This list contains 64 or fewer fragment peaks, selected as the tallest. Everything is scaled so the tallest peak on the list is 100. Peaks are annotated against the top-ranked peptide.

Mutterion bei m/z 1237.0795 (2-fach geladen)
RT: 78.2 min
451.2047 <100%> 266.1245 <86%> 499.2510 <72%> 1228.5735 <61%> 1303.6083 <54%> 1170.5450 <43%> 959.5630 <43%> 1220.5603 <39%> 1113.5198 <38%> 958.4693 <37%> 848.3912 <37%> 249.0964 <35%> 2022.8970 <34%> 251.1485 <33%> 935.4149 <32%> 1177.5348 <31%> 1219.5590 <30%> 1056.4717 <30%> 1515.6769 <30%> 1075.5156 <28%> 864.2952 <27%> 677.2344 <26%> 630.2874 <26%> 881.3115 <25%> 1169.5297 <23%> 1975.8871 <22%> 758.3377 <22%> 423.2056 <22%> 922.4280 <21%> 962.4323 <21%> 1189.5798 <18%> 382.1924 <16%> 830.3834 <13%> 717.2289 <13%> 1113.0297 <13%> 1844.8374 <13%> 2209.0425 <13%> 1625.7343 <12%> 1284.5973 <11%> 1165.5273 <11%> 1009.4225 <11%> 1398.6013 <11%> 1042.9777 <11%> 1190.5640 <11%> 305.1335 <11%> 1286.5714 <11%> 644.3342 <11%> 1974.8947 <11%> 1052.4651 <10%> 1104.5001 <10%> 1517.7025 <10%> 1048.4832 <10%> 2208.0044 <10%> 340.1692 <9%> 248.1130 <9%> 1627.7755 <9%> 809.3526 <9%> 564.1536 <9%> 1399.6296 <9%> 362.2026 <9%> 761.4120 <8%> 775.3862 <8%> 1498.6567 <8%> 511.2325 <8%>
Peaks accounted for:
| m/z | ion |
|---|---|
| 499.2510 | y4 |
| 630.2874 | y5 +M |
| 758.3377 | y6 +Q |
| 958.4693 | y8 +SI |
| 1170.5450 | y10 +PD |
| 1284.5973 | y11 +N |
| 1398.6013 | y12 +N |
| 1625.7343 | y14 +NL |
| 2022.8970 | y18 |
| 2208.0044 | y20 +GQ |
| 1104.5001 | y20(2+) |
| 266.1245 | b2 +HQ |
| 451.2047 | b4 +GQ |
| 848.3912 | b8 |
| 962.4323 | b9 +N |
| 1075.5156 | b10 +L |
| 1189.5798 | b11 +N |
| 1303.6083 | b12 +N |
| 1515.6769 | b14 +PD |
| 922.4280 | b17(2+) +SIQ |
| 1974.8947 | b18 +M |
| 1056.4717 | b19(2+) +H |
| 1113.0297 | b20(2+) +L |
| 1177.5348 | b21(2+) +E |
| 248.1130 | b2-H2O |
| 249.0964 | b2-NH3 |
| 305.1335 | b3-H2O |
| 830.3834 | b8-H2O |
| 1286.5714 | b12-NH3 |
| 1498.6567 | b14-NH3 |
| 423.2056 | a4 |
| 1228.5735 | prec-NH3(2+) |
| 251.1485 | int HL |
| 511.2325 | int MHLE |
| 1975.8871 | b18+i |
Proposed peptide: HQGQPNSVNLNNPDSIQMHLET
How sure: 99%
Molecular formula: C102H161N33O37S
Calculated mass: 2472.1452 Da
Intensity explained: 67%
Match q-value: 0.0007
Protein match: Eukaryotic translation initiation factor 3 subunit A (v1g190699, A7SK48)
Residues: 219-240
Neutral mass: 2472.144 Da
Order not shown by the fragments: H1-Q2, G3-Q4, P5-V8, P13-D14, S15-I16

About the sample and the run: The material is from Nematostella vectensis. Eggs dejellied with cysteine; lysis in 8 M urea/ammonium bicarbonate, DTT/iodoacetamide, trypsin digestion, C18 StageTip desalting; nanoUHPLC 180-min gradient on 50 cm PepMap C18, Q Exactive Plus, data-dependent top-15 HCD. The sample was digested using trypsin. The fragments were produced by HCD.